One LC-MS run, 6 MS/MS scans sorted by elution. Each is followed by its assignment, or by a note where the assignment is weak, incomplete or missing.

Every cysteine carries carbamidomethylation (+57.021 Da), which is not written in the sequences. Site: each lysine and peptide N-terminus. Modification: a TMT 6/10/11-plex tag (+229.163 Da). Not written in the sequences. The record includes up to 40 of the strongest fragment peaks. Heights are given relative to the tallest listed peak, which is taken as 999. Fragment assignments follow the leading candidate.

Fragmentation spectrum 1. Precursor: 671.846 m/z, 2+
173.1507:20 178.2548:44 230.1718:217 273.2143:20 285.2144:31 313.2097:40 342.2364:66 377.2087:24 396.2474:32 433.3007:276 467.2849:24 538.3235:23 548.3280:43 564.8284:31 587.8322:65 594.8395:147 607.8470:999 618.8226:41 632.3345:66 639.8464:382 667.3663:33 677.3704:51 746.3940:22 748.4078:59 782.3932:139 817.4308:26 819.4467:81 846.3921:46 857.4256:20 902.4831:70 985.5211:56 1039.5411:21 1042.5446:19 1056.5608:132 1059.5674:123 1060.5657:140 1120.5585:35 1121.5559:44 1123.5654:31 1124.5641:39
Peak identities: whole tag 230.1718, b_1 377.2087, y_2 433.3007, y_3 548.3280, precursor-CH4SO^2 639.8464, y_4 677.3704, y_5 748.4078, y_6 819.4467, b_6-CH4SO 846.3921, y_7-CH4SO 902.4831
Hits:
1. M[+15.9949]M[+15.9949]AAEDGK, probability 0.90
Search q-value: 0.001
Order taken from the database: G7-K8

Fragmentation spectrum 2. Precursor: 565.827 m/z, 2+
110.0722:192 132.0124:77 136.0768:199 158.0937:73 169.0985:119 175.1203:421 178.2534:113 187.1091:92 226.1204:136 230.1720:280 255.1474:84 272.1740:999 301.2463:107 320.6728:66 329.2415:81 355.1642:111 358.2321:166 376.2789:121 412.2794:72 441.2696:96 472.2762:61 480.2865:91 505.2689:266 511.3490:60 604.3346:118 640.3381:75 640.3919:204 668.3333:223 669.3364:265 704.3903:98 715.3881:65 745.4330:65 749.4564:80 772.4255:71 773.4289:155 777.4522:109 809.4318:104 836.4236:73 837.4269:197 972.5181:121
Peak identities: y_1-NH3 158.0937, y_1 175.1203, whole tag 230.1720, b_4 715.3881
Hits:
1. LNEEQLR, probability 0.70
2. EADGLQLR, probability 0.05
3. something unlisted, probability 0.25
The fragments do not clearly separate these candidates.

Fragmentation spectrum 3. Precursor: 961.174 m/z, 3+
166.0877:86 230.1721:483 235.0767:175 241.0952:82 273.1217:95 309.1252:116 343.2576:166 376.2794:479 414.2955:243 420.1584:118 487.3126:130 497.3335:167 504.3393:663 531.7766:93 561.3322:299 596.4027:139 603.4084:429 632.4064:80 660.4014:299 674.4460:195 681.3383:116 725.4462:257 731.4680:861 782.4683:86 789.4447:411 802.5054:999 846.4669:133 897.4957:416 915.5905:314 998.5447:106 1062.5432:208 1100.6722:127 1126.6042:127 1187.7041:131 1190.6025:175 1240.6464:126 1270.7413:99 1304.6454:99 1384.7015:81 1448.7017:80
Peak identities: whole tag 230.1721, int. M[+15.9949]S 235.0767, int. SGQ 273.1217, b_1 343.2576, y_1 376.2794, b_2 414.2955, int. M[+15.9949]SGQ 420.1584, y_2-NH3 487.3126, b_3-CH4SO 497.3335, y_2 504.3393, b_3 561.3322, b_4-CH4SO 596.4027, y_3 603.4084, a_4 632.4064, b_4 660.4014, y_4 674.4460, b_5-CH4SO 725.4462, y_5 731.4680, b_6-CH4SO 782.4683, b_5 789.4447, y_6 802.5054, b_6 846.4669, b_7-CH4SO 897.4957, y_7 915.5905, b_8-CH4SO 998.5447, b_8 1062.5432, y_9 1100.6722, b_9-CH4SO 1126.6042, y_10 1187.7041, b_9 1190.6025, b_10-CH4SO 1240.6464, y_11-CH4SO 1270.7413, b_10 1304.6454, b_12-CH4SO 1384.7015, b_12 1448.7017
Hits:
1. LAM[+15.9949]VEGDTQNGSVM[+15.9949]SGQIAGAVQK, probability 0.99
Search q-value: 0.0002
Order taken from the database: D7-T8, G11-S12, V13-M14, G16-Q17

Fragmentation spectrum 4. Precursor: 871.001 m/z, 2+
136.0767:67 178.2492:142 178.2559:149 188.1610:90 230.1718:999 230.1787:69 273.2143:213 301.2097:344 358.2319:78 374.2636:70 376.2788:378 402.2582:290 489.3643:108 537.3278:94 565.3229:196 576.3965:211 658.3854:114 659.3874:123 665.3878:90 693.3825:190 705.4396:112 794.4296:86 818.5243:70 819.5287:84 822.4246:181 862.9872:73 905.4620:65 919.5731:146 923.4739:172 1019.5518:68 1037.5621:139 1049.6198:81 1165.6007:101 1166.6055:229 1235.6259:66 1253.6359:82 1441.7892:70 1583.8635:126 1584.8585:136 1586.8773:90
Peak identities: Imm-Y 136.0767, whole tag 230.1718, a_1 273.2143, b_1 301.2097, a_2 374.2636, y_1 376.2788, b_2 402.2582, y_2 489.3643, a_3 537.3278, b_3 565.3229, y_3 576.3965, a_4 665.3878, b_4 693.3825, y_4 705.4396, a_5 794.4296, y_5 818.5243, b_5 822.4246, b_6-H2O 905.4620, y_6 919.5731, b_6 923.4739, b_8 1165.6007
Hits:
1. ATYQETLESLK, probability 0.99
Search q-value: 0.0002
Order taken from the database: none

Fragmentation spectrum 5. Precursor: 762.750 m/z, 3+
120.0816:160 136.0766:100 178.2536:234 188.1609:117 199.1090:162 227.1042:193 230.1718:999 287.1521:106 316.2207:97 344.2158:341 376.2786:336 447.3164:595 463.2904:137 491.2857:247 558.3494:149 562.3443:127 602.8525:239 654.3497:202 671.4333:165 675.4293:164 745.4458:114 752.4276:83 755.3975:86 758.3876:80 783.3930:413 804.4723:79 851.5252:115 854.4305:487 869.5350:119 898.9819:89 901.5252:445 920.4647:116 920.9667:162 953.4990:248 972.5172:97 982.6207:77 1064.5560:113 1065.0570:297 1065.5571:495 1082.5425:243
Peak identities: Imm-F 120.0816, Imm-Y 136.0766, int. PE-CO 199.1090, int. PE 227.1042, whole tag 230.1718, a_1 316.2207, b_1 344.2158, y_1 376.2786, y_2 447.3164, a_2 463.2904, b_2 491.2857, y_3 562.3443, y_8^2 602.8525, b_3 654.3497, y_4 675.4293, y_11^2 752.4276, a_4 755.3975, b_4 783.3930, y_5 804.4723, b_5 854.4305, y_6 901.5252, b_13^2 920.4647, b_13^2 13C 920.9667, b_6 953.4990, b_7 1082.5425
Hits:
1. NFYEAVEFRPELDAK, probability 0.99
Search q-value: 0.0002
Order taken from the database: F8-R9

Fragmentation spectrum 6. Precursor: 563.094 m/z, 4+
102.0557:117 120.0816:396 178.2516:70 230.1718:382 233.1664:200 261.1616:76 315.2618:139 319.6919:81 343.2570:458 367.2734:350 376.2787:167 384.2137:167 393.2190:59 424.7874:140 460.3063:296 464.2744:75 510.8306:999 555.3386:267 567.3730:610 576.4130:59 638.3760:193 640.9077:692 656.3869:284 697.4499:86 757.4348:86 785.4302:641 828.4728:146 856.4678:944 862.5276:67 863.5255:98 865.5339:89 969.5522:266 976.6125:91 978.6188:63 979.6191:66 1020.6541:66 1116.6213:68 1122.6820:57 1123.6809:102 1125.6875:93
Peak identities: Imm-E 102.0557, Imm-F 120.0816, whole tag 230.1718, int. IF-CO 233.1664, int. IF 261.1616, a_1 315.2618, b_1 343.2570, y_2^2 367.2734, y_1 376.2787, y_3^2 424.7874, y_4^2 460.3063, y_5^2 510.8306, b_3 555.3386, y_6^2 567.3730, b_4-H2O 638.3760, y_7^2 640.9077, b_4 656.3869, y_8^2 697.4499, a_5 757.4348, b_5 785.4302, a_6 828.4728, b_6 856.4678, b_7 969.5522, y_5 1020.6541, b_8 1116.6213
Hits:
1. IPDTEAIFITADKK, probability 0.99
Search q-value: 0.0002
Order taken from the database: P2-D3

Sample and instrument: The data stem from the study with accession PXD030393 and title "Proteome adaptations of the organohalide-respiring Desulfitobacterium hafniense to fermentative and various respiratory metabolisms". The origin of the sample is Desulfitobacterium hafniense DCB-2. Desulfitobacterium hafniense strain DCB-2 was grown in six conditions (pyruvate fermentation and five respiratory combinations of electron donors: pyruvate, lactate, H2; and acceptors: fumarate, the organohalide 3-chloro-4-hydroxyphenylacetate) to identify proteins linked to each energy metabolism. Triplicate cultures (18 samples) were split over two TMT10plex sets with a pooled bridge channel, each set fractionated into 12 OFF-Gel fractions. The sample was digested using trypsin. The measurements used Orbitrap Fusion Lumos as the mass spectrometer and HCD for fragmentation.